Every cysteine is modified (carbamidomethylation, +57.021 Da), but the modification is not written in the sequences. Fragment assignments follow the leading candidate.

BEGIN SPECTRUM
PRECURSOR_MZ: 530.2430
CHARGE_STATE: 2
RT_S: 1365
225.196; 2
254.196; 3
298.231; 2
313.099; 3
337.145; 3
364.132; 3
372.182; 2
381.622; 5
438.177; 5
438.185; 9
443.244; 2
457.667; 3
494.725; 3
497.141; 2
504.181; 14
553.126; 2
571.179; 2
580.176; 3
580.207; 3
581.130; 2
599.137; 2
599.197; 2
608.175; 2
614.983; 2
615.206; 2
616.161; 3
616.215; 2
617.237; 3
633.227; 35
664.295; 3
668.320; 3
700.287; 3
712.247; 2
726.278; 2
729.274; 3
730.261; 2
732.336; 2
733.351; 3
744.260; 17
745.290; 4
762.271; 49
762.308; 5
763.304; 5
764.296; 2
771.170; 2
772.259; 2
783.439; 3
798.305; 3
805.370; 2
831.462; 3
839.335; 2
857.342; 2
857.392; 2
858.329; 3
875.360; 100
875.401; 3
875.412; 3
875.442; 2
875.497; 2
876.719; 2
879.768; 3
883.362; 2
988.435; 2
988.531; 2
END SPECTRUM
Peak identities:
- 875.36: y6
- 762.27: y5
- 633.23: y4
- 744.26: y5-H2O
- 504.18: y3
- 438.19: y6++
- 616.16: internal-EEY(ph)N
- 494.73: y7++
- 858.33: y6-NH3
- 615.21: y4-H2O
- 857.34: y6-H2O
- 988.44: y7
Best match: ALLEEY(ph)NK [near certain, 99%]
Elemental formula: C44H71N10O18P; Precursor error: +2.7 ppm; Bond coverage: 5 of 7; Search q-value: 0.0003; Protein match: Dynactin subunit 3 (DCTN3, O75935); Protein positions: 149-156; Measured neutral mass: 1058.471 Da

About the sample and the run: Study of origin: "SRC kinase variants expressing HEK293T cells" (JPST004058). The biological source of the sample is Homo sapiens. Sample conditions: strain: HEK293T; material: cell lysate; extract: TiO2 phosphopeptide enrichment. Digestion of the proteins employed trypsin.